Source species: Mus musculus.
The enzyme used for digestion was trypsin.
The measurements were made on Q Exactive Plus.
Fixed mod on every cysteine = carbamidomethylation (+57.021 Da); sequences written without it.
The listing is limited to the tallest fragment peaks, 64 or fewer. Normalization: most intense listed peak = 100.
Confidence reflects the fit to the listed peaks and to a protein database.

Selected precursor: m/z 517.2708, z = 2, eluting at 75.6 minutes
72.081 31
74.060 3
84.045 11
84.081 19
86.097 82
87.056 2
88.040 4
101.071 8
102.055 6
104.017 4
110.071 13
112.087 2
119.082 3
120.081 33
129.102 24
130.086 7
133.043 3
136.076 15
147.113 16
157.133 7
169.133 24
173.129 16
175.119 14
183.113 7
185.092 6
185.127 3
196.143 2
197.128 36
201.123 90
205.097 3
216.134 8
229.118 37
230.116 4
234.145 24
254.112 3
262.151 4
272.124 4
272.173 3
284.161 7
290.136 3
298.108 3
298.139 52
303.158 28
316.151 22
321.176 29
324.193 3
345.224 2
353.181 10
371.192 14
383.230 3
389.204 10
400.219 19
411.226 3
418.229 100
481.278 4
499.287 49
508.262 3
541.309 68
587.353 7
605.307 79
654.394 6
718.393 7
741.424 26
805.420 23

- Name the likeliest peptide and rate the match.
  DLSLPVM(+15.99)SR, 99%

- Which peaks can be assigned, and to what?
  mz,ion
201.123,a2
86.097,imm(L/I)
605.307,y5
541.309,y5-CH4SO
298.139,b3-H2O
229.118,b2
197.128,PV internal
72.081,imm(V)
303.158,y5^2+
741.424,y7-CH4SO
169.133,PV-CO internal
805.420,y7
316.151,b3
175.119,y1
718.393,y6
654.394,y6-CH4SO
88.040,a1
262.151,y2
411.226,b4-H2O
112.087,imm(R-NH3)

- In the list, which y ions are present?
  y1, y2, y5, y6 and y7.

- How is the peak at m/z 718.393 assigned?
  The peak at m/z 718.393 is assigned to y6, which represents the last 6 residues (LPVMSR), charge 1+.